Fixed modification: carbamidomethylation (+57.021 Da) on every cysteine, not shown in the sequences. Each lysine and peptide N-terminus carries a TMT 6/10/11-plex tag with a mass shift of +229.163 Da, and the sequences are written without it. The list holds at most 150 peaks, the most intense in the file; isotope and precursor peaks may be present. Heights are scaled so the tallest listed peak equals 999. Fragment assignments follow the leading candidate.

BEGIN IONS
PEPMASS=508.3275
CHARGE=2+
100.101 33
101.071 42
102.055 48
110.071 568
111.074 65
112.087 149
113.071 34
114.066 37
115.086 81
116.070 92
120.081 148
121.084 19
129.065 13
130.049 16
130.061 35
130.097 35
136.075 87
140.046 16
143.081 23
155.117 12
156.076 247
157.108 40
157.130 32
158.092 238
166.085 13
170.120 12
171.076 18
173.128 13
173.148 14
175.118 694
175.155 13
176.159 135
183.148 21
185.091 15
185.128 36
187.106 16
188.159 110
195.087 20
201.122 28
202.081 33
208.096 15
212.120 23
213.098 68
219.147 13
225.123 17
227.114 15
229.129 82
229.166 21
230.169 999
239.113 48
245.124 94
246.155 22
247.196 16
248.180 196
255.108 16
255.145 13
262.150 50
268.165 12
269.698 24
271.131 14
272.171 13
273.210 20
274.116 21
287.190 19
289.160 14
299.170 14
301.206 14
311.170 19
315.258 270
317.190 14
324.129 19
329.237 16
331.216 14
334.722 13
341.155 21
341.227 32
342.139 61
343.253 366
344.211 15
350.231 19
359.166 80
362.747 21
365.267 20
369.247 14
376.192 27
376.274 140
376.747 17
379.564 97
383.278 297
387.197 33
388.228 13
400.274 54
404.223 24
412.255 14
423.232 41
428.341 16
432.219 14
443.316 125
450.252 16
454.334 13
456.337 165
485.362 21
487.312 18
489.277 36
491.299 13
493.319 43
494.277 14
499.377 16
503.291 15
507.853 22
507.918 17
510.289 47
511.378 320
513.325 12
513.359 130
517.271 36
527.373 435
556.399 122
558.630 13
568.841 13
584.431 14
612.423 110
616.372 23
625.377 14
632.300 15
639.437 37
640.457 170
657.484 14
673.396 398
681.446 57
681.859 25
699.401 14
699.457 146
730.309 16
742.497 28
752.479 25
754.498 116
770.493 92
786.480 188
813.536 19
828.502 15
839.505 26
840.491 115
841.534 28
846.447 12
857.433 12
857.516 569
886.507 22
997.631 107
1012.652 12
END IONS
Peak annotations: y(1) +R 175.12 | y(2) +A 246.16 | y(3) +A 317.19 | y(4) +S 404.22 | y(5) +V 503.29 | y(6) +L 616.37 | y(7) +G 673.40 | b(1) +L 343.25 | b(2) +G 400.27 | b(3) +L 513.36 | b(4) +V 612.42 | b(5) +S 699.46 | b(6) +A 770.49 | b(7) +A 841.53 | y(1)-H2O 157.11 | y(1)-NH3 158.09 | y(2)-NH3 229.13 | y(4)-NH3 387.20 | b(5)-H2O 681.45 | b(6)-H2O 752.48 | a(1) 315.26 | a(3) 485.36 | a(4) 584.43 | a(6) 742.50 | a(7) 813.54 | R-NH3 immonium 112.09 | intact tag 230.17
Top candidate: LGLVSAAR
Confidence: 0.99
PTMs: only the fixed ones; Formula: C42[13C]4H83N12[15N]O12; Theoretical neutral mass: 1014.6389 Da; Matched intensity: 37%; Bond coverage: 7 of 7; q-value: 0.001; Source protein: Doublecortin domain-containing protein (NEMVEDRAFT_v1g211238, A7SEY8); Organism: Nematostella vectensis; Observed mass: 1014.640 Da; Order not fixed by the main ion series: none

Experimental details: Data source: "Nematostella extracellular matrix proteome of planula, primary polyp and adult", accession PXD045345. The material is from Nematostella vectensis. Conditions of this sample: material: decellularized mesoglea (extracellular matrix). For digestion, trypsin was used. Instrument used: Q Exactive.